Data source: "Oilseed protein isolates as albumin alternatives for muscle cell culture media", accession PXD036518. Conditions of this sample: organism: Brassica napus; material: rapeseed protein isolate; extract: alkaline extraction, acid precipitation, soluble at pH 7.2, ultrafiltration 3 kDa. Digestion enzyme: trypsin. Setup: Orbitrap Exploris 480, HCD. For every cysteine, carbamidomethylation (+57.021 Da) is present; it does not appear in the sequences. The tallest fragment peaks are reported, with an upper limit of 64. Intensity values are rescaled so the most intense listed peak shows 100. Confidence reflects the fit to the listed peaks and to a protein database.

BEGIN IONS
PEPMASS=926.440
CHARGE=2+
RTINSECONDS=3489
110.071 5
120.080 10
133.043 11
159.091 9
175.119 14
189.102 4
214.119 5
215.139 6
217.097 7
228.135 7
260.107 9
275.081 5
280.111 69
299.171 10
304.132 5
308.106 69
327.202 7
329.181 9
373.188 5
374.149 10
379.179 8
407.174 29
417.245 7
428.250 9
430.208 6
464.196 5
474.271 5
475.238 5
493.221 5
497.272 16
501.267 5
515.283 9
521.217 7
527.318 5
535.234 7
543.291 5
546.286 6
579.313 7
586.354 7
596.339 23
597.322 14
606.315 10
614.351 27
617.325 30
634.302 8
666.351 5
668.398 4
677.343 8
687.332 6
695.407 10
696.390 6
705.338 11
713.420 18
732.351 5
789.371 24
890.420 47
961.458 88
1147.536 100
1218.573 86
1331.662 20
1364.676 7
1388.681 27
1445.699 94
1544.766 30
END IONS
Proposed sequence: CFVGGLAWATGDAELER, 99%
Share of listed intensity explained: 76%
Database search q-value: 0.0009
Precursor neutral mass: 1850.865 Da
Residues whose order the peaks leave open: C1-F2, L15-E16
Fragment matches: {"y10": 1147.54, "y14": 1445.70, "y9": 961.46, "y11": 1218.57, "a2": 280.11, "b2": 308.11, "y8": 890.42, "y5": 617.33, "y15": 1544.77, "b3": 407.17, "y13": 1388.68, "y7": 789.37, "y12": 1331.66, "y1": 175.12, "a1": 133.04, "b7": 705.34, "int(GGLA)": 299.17, "imm. F": 120.08, "imm. W": 159.09, "a7": 677.34, "b6": 634.30, "a3": 379.18, "y3": 417.25, "b5": 521.22, "int(VGGL)": 327.20, "int(GGL)": 228.14, "b7-H2O": 687.33, "int(AWAT)": 430.21, "y4": 546.29, "y6": 732.35, "int(VGG)": 214.12, "b4": 464.20, "a5": 493.22}